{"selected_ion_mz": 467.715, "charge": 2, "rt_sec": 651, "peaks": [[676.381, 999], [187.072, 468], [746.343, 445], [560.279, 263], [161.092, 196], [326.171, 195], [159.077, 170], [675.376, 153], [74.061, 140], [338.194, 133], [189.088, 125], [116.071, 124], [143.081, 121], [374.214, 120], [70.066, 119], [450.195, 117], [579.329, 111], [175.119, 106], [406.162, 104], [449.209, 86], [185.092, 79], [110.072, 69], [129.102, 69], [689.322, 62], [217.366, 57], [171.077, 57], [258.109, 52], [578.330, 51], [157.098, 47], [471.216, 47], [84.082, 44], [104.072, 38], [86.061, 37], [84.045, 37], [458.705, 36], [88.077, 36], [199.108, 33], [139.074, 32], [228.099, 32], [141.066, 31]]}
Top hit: STGEGEAQR (99%)
PTMs: none
Chemical formula: C35H59N13O17
From protein: Protein FAM91A1 (FAM91A1, Q658Y4)
Protein positions: 429-437
Observed mass: 933.415 Da
Order not fixed by the main ion series: S1-T2, G5-E6, A7-Q8
What each peak is:
175.119 y1
374.214 y3
560.279 y5
689.322 y6
746.343 y7
189.088 b2
171.077 b2-H2O
228.099 b3-H2O
161.092 a2
258.109 int GEA
74.061 imm. T
84.045 imm. E-H2O

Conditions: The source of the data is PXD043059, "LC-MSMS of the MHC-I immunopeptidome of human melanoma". The specimen is from Homo sapiens. Tissue or cell lysis in CHAPS buffer, MHC I immunoprecipitation with W6/32 antibody beads, acid elution, C18 stage-tip peptide isolation; nanoLC-MS/MS on Orbitrap (Q Exactive HF / HF-X), positive mode, data-dependent acquisition. Sample details: extract: MHC class I immunoprecipitated peptides. Undigested sample; no protease applied.